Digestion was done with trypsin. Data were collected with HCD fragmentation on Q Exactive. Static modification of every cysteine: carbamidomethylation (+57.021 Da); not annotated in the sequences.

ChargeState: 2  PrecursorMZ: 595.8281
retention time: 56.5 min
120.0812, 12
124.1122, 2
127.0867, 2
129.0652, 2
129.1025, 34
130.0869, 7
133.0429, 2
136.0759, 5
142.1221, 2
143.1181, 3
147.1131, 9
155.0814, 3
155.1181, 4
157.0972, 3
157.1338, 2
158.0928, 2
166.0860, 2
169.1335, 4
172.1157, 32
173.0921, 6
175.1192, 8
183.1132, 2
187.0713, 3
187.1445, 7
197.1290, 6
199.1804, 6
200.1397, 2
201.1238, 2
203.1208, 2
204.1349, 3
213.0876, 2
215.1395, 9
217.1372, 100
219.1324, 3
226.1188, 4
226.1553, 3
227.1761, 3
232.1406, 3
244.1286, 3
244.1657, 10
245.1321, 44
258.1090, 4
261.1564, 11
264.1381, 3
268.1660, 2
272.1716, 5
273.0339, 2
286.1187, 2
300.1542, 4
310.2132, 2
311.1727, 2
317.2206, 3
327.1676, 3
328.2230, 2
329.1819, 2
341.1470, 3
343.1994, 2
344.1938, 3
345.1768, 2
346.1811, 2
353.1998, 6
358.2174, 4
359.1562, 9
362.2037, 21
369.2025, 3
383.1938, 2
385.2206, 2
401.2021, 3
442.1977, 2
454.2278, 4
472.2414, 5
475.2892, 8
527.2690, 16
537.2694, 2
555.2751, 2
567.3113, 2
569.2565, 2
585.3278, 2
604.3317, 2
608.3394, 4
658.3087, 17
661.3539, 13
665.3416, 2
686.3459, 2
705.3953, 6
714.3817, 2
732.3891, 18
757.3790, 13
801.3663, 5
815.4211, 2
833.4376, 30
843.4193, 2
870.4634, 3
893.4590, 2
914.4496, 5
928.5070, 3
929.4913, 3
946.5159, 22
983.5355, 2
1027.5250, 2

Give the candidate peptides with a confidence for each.
MLITAGEITNK (confident, 99%)

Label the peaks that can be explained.
217.1372 a2, 245.1321 b2, 129.1025 y1-H2O, 833.4376 y8, 946.5159 y9, 362.2037 y3, 732.3891 y7, 661.3539 y6, 261.1564 y2, 147.1131 y1, 215.1395 internal IT, 359.1562 internal TAGE, 475.2892 y4, 130.0869 y1-NH3, 187.1445 internal IT-CO, 197.1290 internal IT-H2O, 199.1804 internal LI-CO, 173.0921 internal TA, 300.1542 internal GEI, 258.1090 internal AGE, 358.2174 b3, 187.0713 internal GE, 155.0814 internal TA-H2O, 244.1286 y2-NH3, 928.5070 y9-H2O, 401.2021 internal GEIT, 929.4913 y9-NH3, 227.1761 internal LI, 344.1938 y3-H2O, 343.1994 internal ITAG, 310.2132 internal LIT-H2O, 329.1819 internal ITN, 345.1768 y3-NH3, 815.4211 y8-H2O, 129.0652 internal AG, 714.3817 y7-H2O, 311.1727 internal ITN-H2O, 328.2230 internal LIT, 604.3317 y5

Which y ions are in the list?
y1, y2, y3, y4, y5, y6, y7, y8 and y9.